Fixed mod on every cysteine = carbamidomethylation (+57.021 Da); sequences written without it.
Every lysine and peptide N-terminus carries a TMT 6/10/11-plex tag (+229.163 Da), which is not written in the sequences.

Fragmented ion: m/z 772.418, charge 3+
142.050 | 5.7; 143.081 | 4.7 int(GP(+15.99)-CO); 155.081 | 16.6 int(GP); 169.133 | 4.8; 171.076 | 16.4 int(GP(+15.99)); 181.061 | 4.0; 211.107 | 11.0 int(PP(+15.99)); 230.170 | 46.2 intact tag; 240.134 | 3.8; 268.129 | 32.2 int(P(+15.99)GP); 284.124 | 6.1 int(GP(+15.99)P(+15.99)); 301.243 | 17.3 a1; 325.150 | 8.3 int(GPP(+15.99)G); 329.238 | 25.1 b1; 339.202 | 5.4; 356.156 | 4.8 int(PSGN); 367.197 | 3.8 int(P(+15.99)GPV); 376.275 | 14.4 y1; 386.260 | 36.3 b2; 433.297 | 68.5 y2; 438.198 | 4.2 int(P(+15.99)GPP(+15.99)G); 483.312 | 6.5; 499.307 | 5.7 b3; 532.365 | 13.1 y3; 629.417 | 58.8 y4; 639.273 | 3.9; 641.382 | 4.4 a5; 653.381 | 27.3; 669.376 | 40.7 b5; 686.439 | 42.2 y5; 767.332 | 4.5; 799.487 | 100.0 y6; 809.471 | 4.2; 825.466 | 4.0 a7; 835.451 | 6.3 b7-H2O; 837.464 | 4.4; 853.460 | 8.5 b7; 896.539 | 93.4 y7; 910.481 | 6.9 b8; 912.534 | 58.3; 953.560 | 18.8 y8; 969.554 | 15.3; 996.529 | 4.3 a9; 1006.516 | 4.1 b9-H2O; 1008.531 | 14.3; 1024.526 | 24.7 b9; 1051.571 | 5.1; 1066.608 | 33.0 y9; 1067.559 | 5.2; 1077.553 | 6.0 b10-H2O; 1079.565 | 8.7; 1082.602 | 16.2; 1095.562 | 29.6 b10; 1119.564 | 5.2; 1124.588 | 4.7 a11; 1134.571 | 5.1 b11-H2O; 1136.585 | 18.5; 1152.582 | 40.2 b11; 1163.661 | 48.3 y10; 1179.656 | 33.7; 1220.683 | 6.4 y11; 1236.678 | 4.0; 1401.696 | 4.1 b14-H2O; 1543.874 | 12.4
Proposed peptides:
  VGP(+15.99)P(+15.99)GPSGNAGPP(+15.99)GPP(+15.99)GPVGK, possible, 50%
  VGPP(+15.99)GP(+15.99)SGNAGPP(+15.99)GPP(+15.99)GPVGK, unlikely, 20%
Localization is not certain.
Measured neutral mass: 2314.232 Da

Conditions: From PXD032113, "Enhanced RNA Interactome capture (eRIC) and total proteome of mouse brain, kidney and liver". Sample organism: Mus musculus. Conditions of this sample: strain: C57BL/6J; genotype: wild type. The protein sample was treated with trypsin for digestion. The data come from Orbitrap Fusion Lumos.